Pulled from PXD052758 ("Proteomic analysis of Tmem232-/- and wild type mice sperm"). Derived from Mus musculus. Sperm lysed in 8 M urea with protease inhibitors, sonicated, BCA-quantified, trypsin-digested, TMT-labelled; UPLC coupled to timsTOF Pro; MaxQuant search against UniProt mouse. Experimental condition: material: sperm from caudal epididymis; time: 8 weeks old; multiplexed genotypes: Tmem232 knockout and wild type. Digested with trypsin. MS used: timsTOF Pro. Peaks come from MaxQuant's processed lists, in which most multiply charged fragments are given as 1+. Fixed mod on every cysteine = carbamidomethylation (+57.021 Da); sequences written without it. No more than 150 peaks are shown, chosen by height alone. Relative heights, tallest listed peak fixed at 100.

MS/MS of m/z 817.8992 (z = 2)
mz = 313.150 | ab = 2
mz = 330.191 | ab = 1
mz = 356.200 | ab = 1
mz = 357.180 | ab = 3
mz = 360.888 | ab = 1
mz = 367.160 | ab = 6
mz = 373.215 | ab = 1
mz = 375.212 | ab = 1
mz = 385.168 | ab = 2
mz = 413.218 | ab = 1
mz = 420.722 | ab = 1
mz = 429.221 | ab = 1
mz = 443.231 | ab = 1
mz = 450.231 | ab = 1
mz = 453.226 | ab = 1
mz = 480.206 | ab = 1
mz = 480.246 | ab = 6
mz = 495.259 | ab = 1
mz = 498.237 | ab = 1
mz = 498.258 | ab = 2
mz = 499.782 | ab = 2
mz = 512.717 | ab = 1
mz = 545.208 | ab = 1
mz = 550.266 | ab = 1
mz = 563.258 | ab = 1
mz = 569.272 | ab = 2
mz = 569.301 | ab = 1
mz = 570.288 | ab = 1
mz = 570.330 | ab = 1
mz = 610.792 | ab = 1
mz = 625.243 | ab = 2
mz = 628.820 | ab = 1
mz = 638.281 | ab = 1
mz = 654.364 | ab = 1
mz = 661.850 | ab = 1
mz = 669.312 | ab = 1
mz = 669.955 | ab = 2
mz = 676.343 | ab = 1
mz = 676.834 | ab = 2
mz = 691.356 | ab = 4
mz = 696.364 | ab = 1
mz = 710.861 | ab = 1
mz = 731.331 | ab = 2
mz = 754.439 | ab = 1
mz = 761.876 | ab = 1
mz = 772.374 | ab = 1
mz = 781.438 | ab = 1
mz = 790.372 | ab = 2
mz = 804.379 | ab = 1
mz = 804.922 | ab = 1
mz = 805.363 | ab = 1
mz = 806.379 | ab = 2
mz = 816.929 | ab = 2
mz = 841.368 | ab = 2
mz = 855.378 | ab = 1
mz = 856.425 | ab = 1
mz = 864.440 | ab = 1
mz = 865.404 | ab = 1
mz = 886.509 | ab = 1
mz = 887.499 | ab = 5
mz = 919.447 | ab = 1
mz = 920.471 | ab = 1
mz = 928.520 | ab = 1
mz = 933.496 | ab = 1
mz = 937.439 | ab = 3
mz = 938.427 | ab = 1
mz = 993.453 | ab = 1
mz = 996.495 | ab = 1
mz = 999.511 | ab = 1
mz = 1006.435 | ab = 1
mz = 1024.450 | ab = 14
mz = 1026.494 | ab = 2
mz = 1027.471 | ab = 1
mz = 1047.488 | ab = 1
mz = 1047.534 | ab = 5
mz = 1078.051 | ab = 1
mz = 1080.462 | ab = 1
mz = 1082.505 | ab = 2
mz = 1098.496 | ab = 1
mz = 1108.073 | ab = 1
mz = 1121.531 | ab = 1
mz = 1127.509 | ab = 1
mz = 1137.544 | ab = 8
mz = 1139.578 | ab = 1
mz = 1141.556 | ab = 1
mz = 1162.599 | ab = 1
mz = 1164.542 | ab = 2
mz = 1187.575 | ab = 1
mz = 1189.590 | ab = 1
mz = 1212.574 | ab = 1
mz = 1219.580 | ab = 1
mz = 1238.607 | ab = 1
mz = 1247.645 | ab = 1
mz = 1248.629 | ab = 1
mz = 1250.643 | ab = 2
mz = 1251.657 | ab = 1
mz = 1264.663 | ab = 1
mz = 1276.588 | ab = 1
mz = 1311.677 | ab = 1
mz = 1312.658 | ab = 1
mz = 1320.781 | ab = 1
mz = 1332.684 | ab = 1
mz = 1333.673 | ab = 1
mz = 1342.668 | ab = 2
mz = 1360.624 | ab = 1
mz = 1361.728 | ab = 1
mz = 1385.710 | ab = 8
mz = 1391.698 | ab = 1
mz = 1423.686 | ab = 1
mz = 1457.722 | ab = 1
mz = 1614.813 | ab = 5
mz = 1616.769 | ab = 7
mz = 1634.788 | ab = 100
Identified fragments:
* 563.258 = y4+
* 691.356 = y5+
* 806.379 = y6+
* 937.439 = y7+
* 1024.450 = y8+
* 1137.544 = y9+
* 569.272 = y9++
* 1250.643 = y10+
* 676.343 = y11++
* 385.168 = b4+
* 498.258 = b5+
* 1187.575 = b11+
* 1006.435 = y8-H2O+
* 367.160 = b4-H2O+
* 480.246 = b5-H2O+
* 1634.788 = p+
Putative peptide: [-17.0265]-QTATILSMDKDCLR, 99%
Mods: cyclisation to pyroglutamate on the N-terminus; Elemental formula: C67H115N19O24S2; Cleavages seen: 9 of 13; Protein: GTP-binding protein 1 (Gtpbp1, O08582); Position in protein: 520-533; Observed mass: 1633.784 Da